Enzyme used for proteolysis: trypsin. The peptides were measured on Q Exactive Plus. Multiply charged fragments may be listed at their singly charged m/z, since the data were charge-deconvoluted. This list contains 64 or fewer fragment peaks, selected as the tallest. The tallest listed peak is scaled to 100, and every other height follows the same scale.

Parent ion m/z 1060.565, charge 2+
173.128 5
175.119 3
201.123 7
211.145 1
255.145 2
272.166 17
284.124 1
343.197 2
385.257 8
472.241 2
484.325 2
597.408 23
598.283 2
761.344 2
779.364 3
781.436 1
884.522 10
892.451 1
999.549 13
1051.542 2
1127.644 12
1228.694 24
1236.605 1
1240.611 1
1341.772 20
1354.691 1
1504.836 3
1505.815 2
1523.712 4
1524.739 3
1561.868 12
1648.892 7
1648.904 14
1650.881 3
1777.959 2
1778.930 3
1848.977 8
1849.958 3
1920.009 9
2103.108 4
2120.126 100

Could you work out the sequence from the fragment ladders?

From precursor m/z 1060.565 and charge 2+, the neutral mass comes to 2119.115 Da.

y ladder, starting at 19.018 for water plus a proton, read from the C-terminus:
y1 175.119: +156.101 = R
y3 385.257: +210.138 = possibly L/I + P
y4 484.325: +99.068 = V
y5 597.408: +113.083 = L/I
y? 884.522: +287.114 = possibly T + W
y? 999.549: +115.027 = D
y? 1127.644: +128.095 = K
y? 1228.694: +101.050 = T
y? 1341.772: +113.078 = L/I
y? 1504.836: +163.064 = Y
y? 1561.868: +57.032 = G
y? 1648.892: +87.024 = S
y? 1920.009: +271.117 = possibly D + R
Delta (MH+ - last y): 200.11 = possibly L/I + S, or T + V

b series, reading in from the N-terminus, initial value a proton (1.007):
b2 201.123: +200.116 = possibly L/I + S, or T + V
b4 343.197: +142.074 = a gap consistent with A + A
b5 472.241: +129.044 = E
b? 779.364: +307.123 = unidentified residues
b? 892.451: +113.087 = L/I
b? 1236.605: +344.154 = unidentified residues
b? 1523.712: +287.107 = possibly T + W

Sequence with mass gaps: <200.116><142.074>ESGYLTKD<287.107>LV<210.138>R. Read L as L or I.

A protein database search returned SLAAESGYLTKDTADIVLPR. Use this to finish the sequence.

Gap 200.116 -> SL (200.116)
Gap 142.074 -> AA (142.074)
Gap 287.107 -> TAD (287.112)
Gap 210.138 -> LP (210.137)
The peptide's calculated mass is 2119.116 Da.

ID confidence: 99%
Peak annotations: 173.128 a2+, 175.119 y1+, 201.123 b2+, 211.145 int(LP), 255.145 y2-NH3+, 343.197 b4+, 385.257 y3+, 472.241 b5+, 484.325 y4+, 597.408 y5+, 598.283 b7-H2O+, 761.344 b8-H2O+, 779.364 b8+, 781.436 y14++, 884.522 y8+, 892.451 b9+, 999.549 y9+, 1127.644 y10+, 1228.694 y11+, 1236.605 b12+, 1341.772 y12+, 1504.836 y13+, 1523.712 b15+, 1561.868 y14+, 1648.892 y15+, 1848.977 b18+, 1920.009 y18+, 2120.126 parent+